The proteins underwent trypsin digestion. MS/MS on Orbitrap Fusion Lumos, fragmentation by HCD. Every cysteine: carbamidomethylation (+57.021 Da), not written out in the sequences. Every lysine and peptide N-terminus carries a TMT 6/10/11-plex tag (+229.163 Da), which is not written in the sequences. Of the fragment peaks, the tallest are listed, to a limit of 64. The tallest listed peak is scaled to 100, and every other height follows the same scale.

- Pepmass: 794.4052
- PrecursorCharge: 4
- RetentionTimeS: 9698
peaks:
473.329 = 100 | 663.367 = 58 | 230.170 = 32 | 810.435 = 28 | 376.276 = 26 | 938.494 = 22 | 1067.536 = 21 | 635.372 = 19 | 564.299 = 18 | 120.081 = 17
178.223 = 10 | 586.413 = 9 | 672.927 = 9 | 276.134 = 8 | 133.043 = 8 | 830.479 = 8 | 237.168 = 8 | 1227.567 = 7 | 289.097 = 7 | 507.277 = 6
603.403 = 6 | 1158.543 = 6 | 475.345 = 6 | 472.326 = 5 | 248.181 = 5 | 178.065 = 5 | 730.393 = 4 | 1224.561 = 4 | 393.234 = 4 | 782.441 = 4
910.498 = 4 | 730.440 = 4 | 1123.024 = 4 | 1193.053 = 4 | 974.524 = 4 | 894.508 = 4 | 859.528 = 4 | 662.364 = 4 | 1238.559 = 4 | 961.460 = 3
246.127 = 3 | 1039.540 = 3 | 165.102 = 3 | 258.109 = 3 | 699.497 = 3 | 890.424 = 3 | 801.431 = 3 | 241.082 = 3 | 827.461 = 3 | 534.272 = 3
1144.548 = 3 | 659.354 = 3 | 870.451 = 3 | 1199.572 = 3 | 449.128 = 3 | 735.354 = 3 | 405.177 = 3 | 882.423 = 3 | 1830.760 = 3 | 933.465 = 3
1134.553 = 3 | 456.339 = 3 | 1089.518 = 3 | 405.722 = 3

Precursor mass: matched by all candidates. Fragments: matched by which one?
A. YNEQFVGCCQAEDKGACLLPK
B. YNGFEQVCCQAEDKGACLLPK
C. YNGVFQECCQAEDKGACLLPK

C: YNGVFQECCQAEDKGACLLPK. In terms of matched b and y ions, the counts are 19 for A, 20 for B and 23 for C.

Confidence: very strong
Fragment ions: [(120.081, "F immonium"), (133.043, "C(cam) immonium"), (230.170, "intact tag"), (237.168, "y2(2+)"), (258.109, "internal-QE"), (276.134, "internal-FQ"), (289.097, "internal-CQ"), (376.276, "y1"), (393.234, "b1"), (405.177, "internal-FQE"), (449.128, "internal-CCQ"), (473.329, "y2"), (507.277, "b2"), (564.299, "b3"), (586.413, "y3"), (635.372, "a4"), (659.354, "internal-EDKG"), (663.367, "b4"), (672.927, "y8(2+)"), (699.497, "y4"), (730.440, "y9(2+)"), (782.441, "a5"), (810.435, "b5"), (830.479, "y11(2+)"), (859.528, "y5"), (894.508, "y12(2+)"), (910.498, "a6"), (938.494, "b6"), (974.524, "y13(2+)"), (1039.540, "a7"), (1067.536, "b7"), (1123.024, "b15(2+)"), (1158.543, "b16(2+)"), (1199.572, "a8"), (1227.567, "b8"), (1238.559, "b17(2+)"), (1830.760, "b13")]